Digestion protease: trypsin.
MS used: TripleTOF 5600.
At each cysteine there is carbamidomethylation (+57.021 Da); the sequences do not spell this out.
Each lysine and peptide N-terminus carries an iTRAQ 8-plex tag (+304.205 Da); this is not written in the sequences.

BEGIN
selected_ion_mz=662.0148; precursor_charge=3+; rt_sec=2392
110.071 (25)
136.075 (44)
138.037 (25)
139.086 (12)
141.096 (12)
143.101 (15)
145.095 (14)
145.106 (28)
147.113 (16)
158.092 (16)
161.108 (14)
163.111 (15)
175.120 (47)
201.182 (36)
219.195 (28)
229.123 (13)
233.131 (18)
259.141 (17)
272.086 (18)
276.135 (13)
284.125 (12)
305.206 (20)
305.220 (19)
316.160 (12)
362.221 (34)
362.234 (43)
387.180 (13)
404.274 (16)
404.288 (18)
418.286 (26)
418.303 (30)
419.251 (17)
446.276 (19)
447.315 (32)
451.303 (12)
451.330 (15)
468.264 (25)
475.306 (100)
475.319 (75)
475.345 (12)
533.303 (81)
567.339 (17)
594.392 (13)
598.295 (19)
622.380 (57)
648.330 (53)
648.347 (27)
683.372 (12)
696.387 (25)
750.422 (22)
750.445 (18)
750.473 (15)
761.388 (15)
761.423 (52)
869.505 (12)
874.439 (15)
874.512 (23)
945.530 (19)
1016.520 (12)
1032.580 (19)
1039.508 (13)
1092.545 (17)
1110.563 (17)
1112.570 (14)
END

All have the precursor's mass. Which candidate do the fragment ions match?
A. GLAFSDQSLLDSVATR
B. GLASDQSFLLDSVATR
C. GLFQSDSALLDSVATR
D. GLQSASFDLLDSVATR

GLFQSDSALLDSVATR, choice C. b and y ions matched to peaks: 9 for A, 9 for B, 13 for C and 9 for D.

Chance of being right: 99%
Explained peaks:
ion	m/z
y1	175.120
y4	446.276
y5	533.303
y6	648.330
y7	761.423
y8	874.512
y9	945.530
y10	1032.580
b1	362.234
b2	475.319
b3	622.380
b4	750.445
b8	1110.563
y1-NH3	158.092
y2-NH3	259.141
y6-NH3++	316.160
b8-H2O	1092.545
a2	447.315
a3	594.392
int FQ	276.135